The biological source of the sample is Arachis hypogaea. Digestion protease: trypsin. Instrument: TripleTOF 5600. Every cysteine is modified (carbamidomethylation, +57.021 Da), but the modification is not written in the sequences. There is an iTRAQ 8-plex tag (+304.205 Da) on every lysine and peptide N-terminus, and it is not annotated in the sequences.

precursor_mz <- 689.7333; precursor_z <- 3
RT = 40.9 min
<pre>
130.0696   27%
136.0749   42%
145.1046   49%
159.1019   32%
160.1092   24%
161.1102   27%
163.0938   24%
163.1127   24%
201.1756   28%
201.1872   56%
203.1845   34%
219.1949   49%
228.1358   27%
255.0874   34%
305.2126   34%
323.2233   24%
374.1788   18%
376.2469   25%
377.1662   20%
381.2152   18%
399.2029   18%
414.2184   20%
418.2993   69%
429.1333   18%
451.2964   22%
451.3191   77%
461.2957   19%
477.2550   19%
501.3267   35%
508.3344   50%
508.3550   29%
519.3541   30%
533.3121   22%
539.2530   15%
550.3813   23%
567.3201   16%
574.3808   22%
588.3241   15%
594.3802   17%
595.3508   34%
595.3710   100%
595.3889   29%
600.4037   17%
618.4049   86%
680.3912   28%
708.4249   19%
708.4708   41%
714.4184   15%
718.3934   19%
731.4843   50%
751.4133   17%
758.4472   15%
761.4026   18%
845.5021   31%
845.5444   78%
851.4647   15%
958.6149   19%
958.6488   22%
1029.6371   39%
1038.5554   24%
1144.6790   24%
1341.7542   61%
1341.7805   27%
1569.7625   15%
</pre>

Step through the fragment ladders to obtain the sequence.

Charge 3+ and m/z 689.7333 put the neutral mass of the precursor at 2066.178 Da.

y ions read from the C-terminal end; the starting point is water plus a proton (19.018):
y1 451.3191: +432.3013 = K(+304.21)
y2 508.3344: +57.0153 = G
y3 595.3710: +87.0366 = S
y 1038.5554: +443.1844 = unidentified residues
Subtracting the last y ion from MH+: 1028.63 = unidentified residues

b ladder, read from the N-terminal end, beginning with a proton (1.007):
b1 418.2993: +417.2920 = L/I with the terminal +304.21
b2 519.3541: +101.0548 = T
b3 618.4049: +99.0508 = V
b4 731.4843: +113.0794 = L/I
b5 845.5444: +114.0601 = N
b6 958.6149: +113.0705 = L/I
b7 1029.6371: +71.0222 = A
b8 1144.6790: +115.0419 = D

Given the precursor mass, the b ion at 1144.6790 and the y ion at 595.3710 break bonds that are 328.14 apart: unidentified residues

Together the steps give LTVLNLAD<328.14>SGK, with each open stretch written as its mass. Mass does not tell L from I, so L stands for either.

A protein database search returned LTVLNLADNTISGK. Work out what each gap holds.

NTI weighs 328.175, for the gap of 328.14.
Total: 2066.220 Da calculated, 2066.178 Da from the precursor.

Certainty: confident, 99%
Peaks accounted for: 451.32 y1 +K, 508.33 y2 +G, 595.37 y3 +S, 1038.56 y7, 418.30 b1 +L, 519.35 b2 +T, 618.40 b3 +V, 731.48 b4 +L, 845.54 b5 +N, 958.61 b6 +L, 1029.64 b7 +A, 1144.68 b8 +D, 501.33 b2-18, 600.40 b3-18, 1341.78 b10-18, 305.21 whole tag